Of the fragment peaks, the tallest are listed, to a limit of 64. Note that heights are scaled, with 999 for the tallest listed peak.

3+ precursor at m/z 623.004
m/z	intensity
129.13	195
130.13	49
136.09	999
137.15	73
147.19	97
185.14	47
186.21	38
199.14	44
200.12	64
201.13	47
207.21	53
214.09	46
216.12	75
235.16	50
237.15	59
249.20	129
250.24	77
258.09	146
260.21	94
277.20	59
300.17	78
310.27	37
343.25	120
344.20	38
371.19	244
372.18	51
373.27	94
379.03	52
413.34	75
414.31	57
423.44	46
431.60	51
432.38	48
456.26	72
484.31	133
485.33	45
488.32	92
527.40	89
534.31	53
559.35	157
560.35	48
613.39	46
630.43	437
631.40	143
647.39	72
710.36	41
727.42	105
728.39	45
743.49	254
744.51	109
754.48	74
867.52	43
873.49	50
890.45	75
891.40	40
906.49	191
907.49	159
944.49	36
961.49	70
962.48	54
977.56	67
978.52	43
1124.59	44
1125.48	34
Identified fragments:
y1 147.19
y2 260.21
y3 373.27
y4 488.32
y5 559.35
y6 630.43
y7 743.49
y8 906.49
y9 977.56
b2 200.12
b4 413.34
b4++ 207.21
b5 484.31
b7 727.42
b8 890.45
b9 961.49
b10 1124.59
y1-H2O 129.13
b7-NH3 710.36
b9-NH3 944.49
a5 456.26
imm. Y 136.09
b5 iso1 485.33
y5 iso1 560.35
y6 iso1 631.40
b7 iso1 728.39
y7 iso1 744.51
b8 iso1 891.40
b9 iso1 962.48
y9 iso1 978.52
b10 iso1 1125.48
Ranked matches:
#1 AKNVAENYAYIAADLIK (99%)
Modified residues: none; Chemical formula: C85H135N21O26; Share of listed intensity explained: 63%; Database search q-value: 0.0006; Observed mass: 1865.990 Da; Order not shown by the fragments: A1-K2, N3-V4, E6-N7

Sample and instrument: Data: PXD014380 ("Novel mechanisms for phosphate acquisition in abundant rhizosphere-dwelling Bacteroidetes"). Sample from Flavobacterium sp. 316. The study asks how rhizosphere Flavobacterium acquire phosphorus. The model strain Flavobacterium johnsoniae DSM2064 was grown in triplicate cultures in minimal medium with replete or deplete phosphate, and proteins were analysed by label-free shotgun proteomics. Recorded for this sample: strain: DSM2064 (UW101); treatment: phosphate deplete; dose: 50 µM KH2PO4; medium: Minimal A medium with glucose. The digesting enzyme was trypsin. Data were collected on Orbitrap Fusion ETD. Fragments were measured at unit resolution, so match them within 0.5 m/z.